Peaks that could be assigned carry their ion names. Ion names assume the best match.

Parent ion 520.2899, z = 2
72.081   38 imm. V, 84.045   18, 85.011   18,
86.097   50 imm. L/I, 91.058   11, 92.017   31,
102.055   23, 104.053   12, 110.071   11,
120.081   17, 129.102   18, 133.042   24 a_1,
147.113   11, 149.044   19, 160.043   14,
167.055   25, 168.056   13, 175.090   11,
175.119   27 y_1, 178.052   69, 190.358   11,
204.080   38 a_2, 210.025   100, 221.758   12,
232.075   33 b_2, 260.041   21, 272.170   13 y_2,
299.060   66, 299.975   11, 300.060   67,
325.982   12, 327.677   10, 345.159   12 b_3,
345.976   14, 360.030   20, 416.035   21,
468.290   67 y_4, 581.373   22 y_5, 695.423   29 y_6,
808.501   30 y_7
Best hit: C[+57.0215]ALNLPVPR [0.99]
Chemical formula: C45H78N14O12S; Error: +0.8 ppm; Residues the ladder does not order: C1-A2, P6-V7

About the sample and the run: Species listed for the study: Leishmania tarentolae and Trypanosoma cruzi cruzi. Protein digestion was performed with trypsin. MS used: Q Exactive.